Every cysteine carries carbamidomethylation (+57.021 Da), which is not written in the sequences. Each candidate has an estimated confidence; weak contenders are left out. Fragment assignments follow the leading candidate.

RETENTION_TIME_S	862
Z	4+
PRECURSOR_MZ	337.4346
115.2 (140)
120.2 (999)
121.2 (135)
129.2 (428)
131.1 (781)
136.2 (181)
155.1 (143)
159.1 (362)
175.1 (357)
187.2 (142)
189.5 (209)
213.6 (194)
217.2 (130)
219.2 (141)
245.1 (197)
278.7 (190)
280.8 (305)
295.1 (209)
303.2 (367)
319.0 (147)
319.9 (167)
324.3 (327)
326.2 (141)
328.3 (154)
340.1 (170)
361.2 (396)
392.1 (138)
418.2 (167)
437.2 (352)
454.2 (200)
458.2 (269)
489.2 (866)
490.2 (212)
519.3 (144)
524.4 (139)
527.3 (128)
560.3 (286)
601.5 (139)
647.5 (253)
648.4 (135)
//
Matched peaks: y2 303.2, y3 418.2, y4 489.2, y4^2 245.1, y5 560.3, y5^2 280.8, y6 647.5, y6^2 324.3, b4 340.1, b5 454.2, b5-NH3 437.2, Imm-F 120.2, y4 iso1 490.2, y6 iso1 648.4
What it could be:
#1 KGPGNFVSAADRK: 0.99
Mods: none
Chemical formula: C58H95N19O18
Theoretical neutral mass: 1345.7102 Da
Order taken from the database: K1-G4, F6-V7, R12-K13

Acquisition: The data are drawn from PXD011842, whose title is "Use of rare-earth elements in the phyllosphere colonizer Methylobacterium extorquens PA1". Source organism: Methylorubrum extorquens PA1. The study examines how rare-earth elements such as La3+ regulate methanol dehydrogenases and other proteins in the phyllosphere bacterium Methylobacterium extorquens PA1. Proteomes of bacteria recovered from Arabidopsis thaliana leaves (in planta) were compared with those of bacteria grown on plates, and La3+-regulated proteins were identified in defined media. Experimental condition: strain: PA1; material: bacterial cells. Proteolytic enzyme: trypsin. Fragmentation was carried out by HCD, with Orbitrap Fusion as the instrument. Fragment tolerance: 0.5 m/z.